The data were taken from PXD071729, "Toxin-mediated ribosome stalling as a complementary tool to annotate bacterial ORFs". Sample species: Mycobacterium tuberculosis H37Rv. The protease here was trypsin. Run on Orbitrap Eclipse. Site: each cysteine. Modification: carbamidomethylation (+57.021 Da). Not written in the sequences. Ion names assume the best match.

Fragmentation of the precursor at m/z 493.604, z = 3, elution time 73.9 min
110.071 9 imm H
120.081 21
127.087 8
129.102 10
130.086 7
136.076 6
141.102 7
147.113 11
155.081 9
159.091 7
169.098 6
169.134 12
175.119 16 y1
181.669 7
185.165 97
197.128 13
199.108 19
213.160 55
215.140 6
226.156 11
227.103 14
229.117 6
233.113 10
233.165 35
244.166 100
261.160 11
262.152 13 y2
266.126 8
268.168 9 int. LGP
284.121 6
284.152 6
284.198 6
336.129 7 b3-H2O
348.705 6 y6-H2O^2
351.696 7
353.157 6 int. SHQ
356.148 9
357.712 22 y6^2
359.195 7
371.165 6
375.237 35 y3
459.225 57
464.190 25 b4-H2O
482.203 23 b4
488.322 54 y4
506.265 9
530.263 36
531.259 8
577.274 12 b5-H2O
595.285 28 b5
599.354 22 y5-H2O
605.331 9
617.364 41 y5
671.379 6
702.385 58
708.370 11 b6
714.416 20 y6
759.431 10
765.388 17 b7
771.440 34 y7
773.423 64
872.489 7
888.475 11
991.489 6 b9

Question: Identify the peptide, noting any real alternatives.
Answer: ESHQLLGPELISR (very high)
Probable co-eluting peptide: LVAPVFDPK/2 at m/z 493.29, with y1 147.113, b2 213.160, y2 244.166, b3 284.198, y3 359.195, y4 506.265, y5 605.331, y6 702.385, y7 773.423, y8 872.489